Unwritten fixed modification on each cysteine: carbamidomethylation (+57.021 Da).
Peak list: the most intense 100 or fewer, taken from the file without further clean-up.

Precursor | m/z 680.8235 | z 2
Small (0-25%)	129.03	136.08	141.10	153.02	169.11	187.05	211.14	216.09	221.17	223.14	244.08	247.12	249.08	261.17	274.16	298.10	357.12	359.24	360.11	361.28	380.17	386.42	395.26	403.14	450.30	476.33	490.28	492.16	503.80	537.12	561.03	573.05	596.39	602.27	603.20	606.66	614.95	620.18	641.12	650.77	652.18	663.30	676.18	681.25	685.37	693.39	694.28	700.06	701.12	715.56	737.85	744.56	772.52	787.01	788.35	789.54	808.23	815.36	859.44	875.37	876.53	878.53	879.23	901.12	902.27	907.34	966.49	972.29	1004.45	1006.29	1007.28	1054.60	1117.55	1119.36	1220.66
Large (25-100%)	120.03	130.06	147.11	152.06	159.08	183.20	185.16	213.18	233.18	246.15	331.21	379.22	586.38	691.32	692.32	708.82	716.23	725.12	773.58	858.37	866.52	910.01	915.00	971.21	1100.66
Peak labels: y1-H2O at 129.03, y1 at 147.11, b2-NH3 at 211.14, y2 at 244.08, b3 or y3 at 357.12, y6 at 716.23, b7-NH3 or y7-H2O at 858.37, b7 at 875.37, y8 or b8 at 1004.45, b9 at 1117.55
First choice: NLEQCTEELPK
Estimated confidence: 0.90
Modified residues: only the fixed ones; Error: -1.2 ppm; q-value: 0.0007; Protein: Lung adenoma susceptibility protein 2 (LAS2, Q8IYD9); Protein positions: 210-220; Taxon: Homo sapiens; Residues whose order the peaks leave open: N1-C5, T6-E7, E8-L9

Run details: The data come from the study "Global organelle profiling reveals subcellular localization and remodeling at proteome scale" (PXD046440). Species in the dataset: Homo sapiens and Human coronavirus OC43. The sample was digested using trypsin. Tandem mass spectra were obtained on Orbitrap Fusion Lumos by means of HCD fragmentation. MS2 resolution: low (0.5 m/z tolerance).